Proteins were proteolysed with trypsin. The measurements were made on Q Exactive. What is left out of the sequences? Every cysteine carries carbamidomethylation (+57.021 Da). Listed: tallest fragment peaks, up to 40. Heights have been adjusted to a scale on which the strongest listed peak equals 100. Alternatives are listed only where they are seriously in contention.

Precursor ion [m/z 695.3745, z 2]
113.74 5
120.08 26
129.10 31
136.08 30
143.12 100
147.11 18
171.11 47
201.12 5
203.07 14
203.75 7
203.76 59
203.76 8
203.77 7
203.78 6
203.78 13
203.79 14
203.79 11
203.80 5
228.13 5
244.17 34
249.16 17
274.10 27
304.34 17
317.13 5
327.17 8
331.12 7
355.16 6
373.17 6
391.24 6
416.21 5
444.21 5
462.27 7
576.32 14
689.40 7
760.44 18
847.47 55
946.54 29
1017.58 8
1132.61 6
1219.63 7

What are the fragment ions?
129.10 (y1-H2O) | 143.12 (a2) | 147.11 (y1) | 171.11 (b2) | 201.12 (int. IS) | 203.07 (int. SD) | 228.13 (int. LN) | 274.10 (int. SDA) | 317.13 (int. NAM) | 355.16 (b4-H2O) | 373.17 (b4) | 391.24 (y3) | 416.21 (a5) | 444.21 (b5) | 462.27 (y4) | 576.32 (y5) | 689.40 (y6) | 760.44 (y7) | 847.47 (y8) | 946.54 (y9) | 1017.58 (y10) | 1132.61 (y11) | 1219.63 (y12)

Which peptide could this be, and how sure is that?
GISDAVSALNAMLK, 99%

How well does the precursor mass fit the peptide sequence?
Error +0.8 ppm vs. calculated m/z 695.3740.

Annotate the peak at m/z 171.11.
The peak at m/z 171.11 is the ion b2, which here means the first 2 residues (GI), charge 1+.